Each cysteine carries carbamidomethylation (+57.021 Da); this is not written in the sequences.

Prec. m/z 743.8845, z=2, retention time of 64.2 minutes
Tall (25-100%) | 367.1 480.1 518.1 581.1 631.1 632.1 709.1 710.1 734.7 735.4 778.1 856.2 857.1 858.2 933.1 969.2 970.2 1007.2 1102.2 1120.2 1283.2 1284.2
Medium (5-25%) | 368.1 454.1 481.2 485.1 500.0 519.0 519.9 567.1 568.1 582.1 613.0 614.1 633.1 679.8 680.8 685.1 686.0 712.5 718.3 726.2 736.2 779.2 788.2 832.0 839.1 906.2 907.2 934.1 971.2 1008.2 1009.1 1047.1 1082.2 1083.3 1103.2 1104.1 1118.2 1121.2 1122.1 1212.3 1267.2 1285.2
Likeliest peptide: AGM(ox)ELLFQTIYGK
How sure: 0.99
Modified residues: oxidation on M3
Chemical formula: C68H107N15O20S
Calculated mass: 1485.7538 Da
Mass error: +0.5 ppm
Explained intensity: 61%
Bond coverage: 9 of 12
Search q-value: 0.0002
Precursor neutral mass: 1485.754 Da
Residues whose order the peaks leave open: A1-G2, M3-E4, G12-K13
Peaks accounted for:
367.1	y3 +YGK
480.1	y4 +I
581.1	y5 +T
709.1	y6 +Q
856.2	y7 +F
969.2	y8 +L
485.1	y8++
1082.2	y9 +L
679.8	y11++ +M(ox)E
518.1	b5
631.1	b6 +L
778.1	b7 +F
906.2	b8 +Q
1007.2	b9 +T
1120.2	b10 +I
1283.2	b11 +Y
839.1	y7-NH3
500.0	b5-H2O
613.0	b6-H2O
1102.2	b10-H2O
734.7	parent-H2O++
368.1	y3 M+1
481.2	y4 M+1
519.0	b5 M+1
632.1	b6 M+1
907.2	b8 M+1
1008.2	b9 M+1
1083.3	y9 M+1
1103.2	b10-H2O M+1
1121.2	b10 M+1
1284.2	b11 M+1

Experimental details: For digestion, trypsin was used. Method used for fragmentation: CID. MS2 resolution: low (0.5 m/z tolerance).